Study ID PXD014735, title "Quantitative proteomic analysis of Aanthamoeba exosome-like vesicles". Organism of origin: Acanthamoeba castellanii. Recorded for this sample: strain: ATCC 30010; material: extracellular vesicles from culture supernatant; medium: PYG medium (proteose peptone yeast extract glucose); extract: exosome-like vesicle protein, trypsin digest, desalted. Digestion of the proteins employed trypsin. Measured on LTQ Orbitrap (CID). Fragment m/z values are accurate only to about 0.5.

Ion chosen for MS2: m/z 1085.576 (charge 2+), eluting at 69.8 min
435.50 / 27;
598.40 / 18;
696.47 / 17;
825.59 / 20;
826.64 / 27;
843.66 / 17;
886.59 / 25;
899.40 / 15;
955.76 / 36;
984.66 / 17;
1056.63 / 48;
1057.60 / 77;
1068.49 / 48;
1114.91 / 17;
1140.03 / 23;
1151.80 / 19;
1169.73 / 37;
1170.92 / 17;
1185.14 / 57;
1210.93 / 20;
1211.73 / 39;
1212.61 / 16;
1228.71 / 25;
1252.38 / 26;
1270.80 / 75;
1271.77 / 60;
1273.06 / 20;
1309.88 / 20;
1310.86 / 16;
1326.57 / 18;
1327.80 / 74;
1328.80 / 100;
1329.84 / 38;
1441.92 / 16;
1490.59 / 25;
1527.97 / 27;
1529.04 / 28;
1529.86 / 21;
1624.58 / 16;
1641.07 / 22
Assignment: GPVEFLSLGTLTEIDYLFR (prob. 0.99)
Mods: none; Elemental formula: C102H156N22O30; Intensity explained: 49%; Bond coverage: 10 of 18; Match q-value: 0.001; Protein: Inosineuridine preferring nucleoside hydrolase family protein (ACA1_101060, L8GG65); Position in protein: 143-161; Taxon: Acanthamoeba castellanii; Observed mass: 2169.137 Da; Termini: one end was not made by the enzyme
Assignments: y3 at 435.50, y4 at 598.40, y6 at 826.64, y7 at 955.76, y8 at 1056.63, y9 at 1169.73, y10 at 1270.80, y11 at 1327.80, y13 at 1527.97, y14 at 1641.07, b8 at 843.66, b11 at 1114.91, y5-NH3 at 696.47, y9-H2O at 1151.80, y11-H2O at 1309.88, b8-H2O at 825.59, y9 13C at 1170.92, y10 13C at 1271.77, y11-H2O 13C at 1310.86, y13 13C at 1529.04